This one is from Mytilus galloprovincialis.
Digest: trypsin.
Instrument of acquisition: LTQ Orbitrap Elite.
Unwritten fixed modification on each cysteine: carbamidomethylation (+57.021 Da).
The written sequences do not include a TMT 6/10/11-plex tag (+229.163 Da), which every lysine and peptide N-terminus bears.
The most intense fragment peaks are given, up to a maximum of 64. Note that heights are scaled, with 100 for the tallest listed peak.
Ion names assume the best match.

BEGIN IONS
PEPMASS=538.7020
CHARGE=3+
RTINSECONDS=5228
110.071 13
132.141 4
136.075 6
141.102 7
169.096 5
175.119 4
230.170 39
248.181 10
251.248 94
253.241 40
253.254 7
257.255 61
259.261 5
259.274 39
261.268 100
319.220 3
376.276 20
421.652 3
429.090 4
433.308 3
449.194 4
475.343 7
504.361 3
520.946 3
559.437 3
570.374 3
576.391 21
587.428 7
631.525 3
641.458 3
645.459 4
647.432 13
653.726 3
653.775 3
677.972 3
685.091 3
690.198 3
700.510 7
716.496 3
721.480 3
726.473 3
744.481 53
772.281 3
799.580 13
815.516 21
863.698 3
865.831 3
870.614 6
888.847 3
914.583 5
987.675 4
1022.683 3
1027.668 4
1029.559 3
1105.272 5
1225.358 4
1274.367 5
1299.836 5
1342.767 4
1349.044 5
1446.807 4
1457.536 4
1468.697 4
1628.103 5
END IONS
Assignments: 376.28 = y1; 475.34 = y2; 576.39 = y3; 647.43 = y4; 744.48 = y5; 815.52 = y6; 914.58 = y7; 1027.67 = y8; 587.43 = b1; 700.51 = b2; 799.58 = b3; 870.61 = b4; 570.37 = b7++; 726.47 = y5-H2O; 559.44 = a1; 230.17 = whole tag
Peptide candidates:
1) KLVAPATVK, 99%
Modified residues: only the fixed ones
Formula: C67[13C]12H139N14[15N]3O17
Theoretical neutral mass: 1613.0848 Da
Precursor error: -0.4 ppm
Species: Mytilus galloprovincialis
Observed mass: 1613.084 Da